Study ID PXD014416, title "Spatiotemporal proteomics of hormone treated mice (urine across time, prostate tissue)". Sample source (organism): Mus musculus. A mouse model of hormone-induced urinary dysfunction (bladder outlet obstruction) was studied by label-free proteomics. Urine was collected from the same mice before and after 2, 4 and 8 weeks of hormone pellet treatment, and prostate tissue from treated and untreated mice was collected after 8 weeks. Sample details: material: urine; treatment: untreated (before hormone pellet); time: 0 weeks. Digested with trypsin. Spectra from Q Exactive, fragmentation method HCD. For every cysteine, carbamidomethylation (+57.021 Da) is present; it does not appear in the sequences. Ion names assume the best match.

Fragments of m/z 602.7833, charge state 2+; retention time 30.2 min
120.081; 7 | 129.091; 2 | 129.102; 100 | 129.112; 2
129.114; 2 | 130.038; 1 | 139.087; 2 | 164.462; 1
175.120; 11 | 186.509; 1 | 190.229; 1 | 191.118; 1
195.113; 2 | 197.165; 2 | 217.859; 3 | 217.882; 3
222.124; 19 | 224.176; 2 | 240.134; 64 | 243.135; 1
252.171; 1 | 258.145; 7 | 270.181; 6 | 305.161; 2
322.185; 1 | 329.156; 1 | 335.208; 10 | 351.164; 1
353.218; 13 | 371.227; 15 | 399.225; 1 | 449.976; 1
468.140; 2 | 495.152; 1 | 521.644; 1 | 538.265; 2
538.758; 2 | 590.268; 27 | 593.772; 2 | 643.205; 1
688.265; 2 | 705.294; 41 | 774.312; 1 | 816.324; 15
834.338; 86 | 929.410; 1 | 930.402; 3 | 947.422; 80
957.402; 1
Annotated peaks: y1+ +R (175.120), y2+ +F (322.185), y5+ +N(-nh3)GN (590.268), y6+ +D (705.294), y7+ +E (834.338), y8+ +I (947.422), y9++ +K (538.265), b2+ +EK (258.145), b3+ +I (371.227), y2-NH3+ (305.161), y6-NH3+ (688.265), y7-H2O+ (816.324), y8-H2O+ (929.410), y8-NH3+ (930.402), b2-H2O+ (240.134), b3-H2O+ (353.218), precursor-H2O++ (593.772), IE internal (243.135), immonium F (120.081), immonium R (129.114)
Ranking:
* EKIEDN(-nh3)GNFR - long shot
* EKIEDNGN(-nh3)FR - long shot
Localization is not certain.